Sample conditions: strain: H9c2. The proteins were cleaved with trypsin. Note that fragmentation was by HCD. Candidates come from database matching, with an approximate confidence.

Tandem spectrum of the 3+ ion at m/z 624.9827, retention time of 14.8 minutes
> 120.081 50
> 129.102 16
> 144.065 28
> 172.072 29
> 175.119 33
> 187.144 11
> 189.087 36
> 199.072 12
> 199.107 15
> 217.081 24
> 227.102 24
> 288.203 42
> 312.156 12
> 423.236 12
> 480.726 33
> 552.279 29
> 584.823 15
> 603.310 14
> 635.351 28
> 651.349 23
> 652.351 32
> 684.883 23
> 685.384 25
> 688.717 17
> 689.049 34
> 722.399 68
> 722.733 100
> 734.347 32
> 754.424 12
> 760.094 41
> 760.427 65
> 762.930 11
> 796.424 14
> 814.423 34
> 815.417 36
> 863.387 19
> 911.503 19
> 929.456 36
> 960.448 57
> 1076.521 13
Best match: LKGEIDASVPEMEADLR
Match probability: 90%
Modifications: none; Formula: C79H133N21O29S; Precursor mass error: -1.9 ppm; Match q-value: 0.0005
Assignments: 175.119 y1 | 288.203 y2 | 480.726 y8^2 | 603.310 y5 | 734.347 y6 | 796.424 b8-18 | 814.423 b8 | 863.387 y7 | 960.448 y8